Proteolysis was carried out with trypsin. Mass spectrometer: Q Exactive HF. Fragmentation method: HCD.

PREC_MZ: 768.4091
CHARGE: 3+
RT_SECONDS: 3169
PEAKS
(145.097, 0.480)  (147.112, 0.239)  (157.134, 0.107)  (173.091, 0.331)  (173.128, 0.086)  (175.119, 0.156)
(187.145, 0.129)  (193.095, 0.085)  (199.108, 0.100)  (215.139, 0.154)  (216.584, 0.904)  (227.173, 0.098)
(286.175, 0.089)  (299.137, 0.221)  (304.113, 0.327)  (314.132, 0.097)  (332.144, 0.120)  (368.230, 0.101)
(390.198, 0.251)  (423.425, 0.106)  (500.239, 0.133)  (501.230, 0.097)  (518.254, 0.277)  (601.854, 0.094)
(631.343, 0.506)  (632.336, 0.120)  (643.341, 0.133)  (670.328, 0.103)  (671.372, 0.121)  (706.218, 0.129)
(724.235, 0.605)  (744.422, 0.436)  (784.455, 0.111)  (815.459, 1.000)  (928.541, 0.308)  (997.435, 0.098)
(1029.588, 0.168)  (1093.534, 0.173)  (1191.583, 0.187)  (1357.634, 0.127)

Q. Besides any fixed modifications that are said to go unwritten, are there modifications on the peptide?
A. Nope.

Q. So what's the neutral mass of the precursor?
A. A neutral mass of 2302.205 Da follows from (m/z − 1.00728) × 3.

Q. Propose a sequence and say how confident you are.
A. TAIKEQLDSSNSTIAILQNEK
Conf.: 99%
Also possible: n/a

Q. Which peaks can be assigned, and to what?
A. {"145.10": "a2", "147.11": "y1", "173.09": "b2", "187.15": "internal-TI-CO", "215.14": "internal-TI", "227.17": "internal-IL", "286.18": "b3", "390.20": "y3", "500.24": "y4-H2O", "501.23": "y4-NH3", "518.25": "y4", "631.34": "y5", "671.37": "b6", "744.42": "y6", "784.46": "b7", "815.46": "y7", "928.54": "y8", "1029.59": "y9"}

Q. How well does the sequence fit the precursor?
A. The theoretical m/z is 768.4078, which gives an error of +1.7 ppm.

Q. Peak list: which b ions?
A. b2, b3, b6 and b7.

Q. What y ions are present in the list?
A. y1, y3, y4, y5, y6, y7, y8 and y9.